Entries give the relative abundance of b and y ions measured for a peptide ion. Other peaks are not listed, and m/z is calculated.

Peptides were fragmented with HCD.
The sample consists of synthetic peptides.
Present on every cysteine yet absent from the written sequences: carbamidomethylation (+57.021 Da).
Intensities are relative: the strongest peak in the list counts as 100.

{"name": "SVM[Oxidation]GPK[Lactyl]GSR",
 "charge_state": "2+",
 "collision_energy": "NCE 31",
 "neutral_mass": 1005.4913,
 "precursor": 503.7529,
 "peaks": [[175.119, 12, "y1"], [187.108, 39, "b2"], [262.151, 5, "y2"], [308.674, 15, "y5^2"], [319.172, 31, "y3"], [334.143, 12, "b3"], [337.185, 4, "y6^2"], [391.165, 2, "b4"], [410.703, 54, "y7^2"], [460.237, 3, "y8^2"], [519.289, 1, "y4"], [616.341, 32, "y5"], [673.363, 100, "y6"], [688.333, 1, "b6"], [820.398, 49, "y7"]]}

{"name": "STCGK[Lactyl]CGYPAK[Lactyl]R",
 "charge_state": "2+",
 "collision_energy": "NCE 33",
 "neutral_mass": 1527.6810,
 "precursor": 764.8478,
 "peaks": [[175.119, 27, "y1"], [189.087, 6, "b2"], [375.235, 5, "y2"], [406.139, 3, "b4"], [446.272, 6, "y3"], [543.325, 100, "y4"], [590.793, 2, "y9^2"], [706.388, 13, "y5"], [763.410, 53, "y6"], [1180.578, 14, "y9"]]}

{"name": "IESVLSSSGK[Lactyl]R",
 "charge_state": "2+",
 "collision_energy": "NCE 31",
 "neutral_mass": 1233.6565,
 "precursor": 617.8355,
 "peaks": [[175.119, 100, "y1"], [243.134, 56, "b2"], [303.664, 1, "y5^2"], [330.166, 24, "b3"], [347.180, 1, "y6^2"], [375.235, 2, "y2"], [403.722, 1, "y7^2"], [429.234, 15, "b4"], [432.257, 6, "y3"], [519.289, 10, "y4"], [542.318, 1, "b5"], [606.321, 18, "y5"], [629.350, 1, "b6"], [693.353, 64, "y6"], [803.415, 2, "b8"], [806.437, 49, "y7"], [860.436, 3, "b9"], [905.505, 6, "y8"], [992.537, 34, "y9"], [1121.580, 5, "y10"]]}